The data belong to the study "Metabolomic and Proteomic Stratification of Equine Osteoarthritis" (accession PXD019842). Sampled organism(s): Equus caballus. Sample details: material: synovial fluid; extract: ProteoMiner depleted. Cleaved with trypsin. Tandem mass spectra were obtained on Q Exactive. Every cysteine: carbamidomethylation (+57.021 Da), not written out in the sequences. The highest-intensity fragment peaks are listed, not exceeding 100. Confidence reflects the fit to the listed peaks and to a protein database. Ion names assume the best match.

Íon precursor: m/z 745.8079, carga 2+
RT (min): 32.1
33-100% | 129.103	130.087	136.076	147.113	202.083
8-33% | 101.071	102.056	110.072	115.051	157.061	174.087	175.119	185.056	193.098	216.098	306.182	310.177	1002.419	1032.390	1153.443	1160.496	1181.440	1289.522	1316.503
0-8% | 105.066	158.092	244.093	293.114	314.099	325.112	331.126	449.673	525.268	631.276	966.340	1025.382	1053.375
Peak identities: 147.113 is y_1 +K, 310.177 is y_2 +Y, 525.268 is y_4 +SQ, 1002.419 is y_7 +YYE(na), 1160.496 is y_9 +GT, 1289.522 is y_10 +E, 202.083 is b_2 +SN, 331.126 is b_3 +E, 966.340 is b_8, 1053.375 is b_9 +S, 1181.440 is b_10 +Q, 129.103 is y_1-H2O, 130.087 is y_1-NH3, 185.056 is b_2-NH3, 314.099 is b_3-NH3, 174.087 is a_2, 1025.382 is a_9, 1153.443 is a_10, 216.098 is internal SQ, 244.093 is internal NE, 101.071 is imm Q, 102.056 is imm E, 136.076 is imm Y
Candidates, best first:
1. SNEGTYYESQYK plus a sodium ion in place of a proton (+21.982 Da), site not determined, 90%
Protein: Ceruloplasmin (CP, F6PQ46)
Observed mass: 1489.601 Da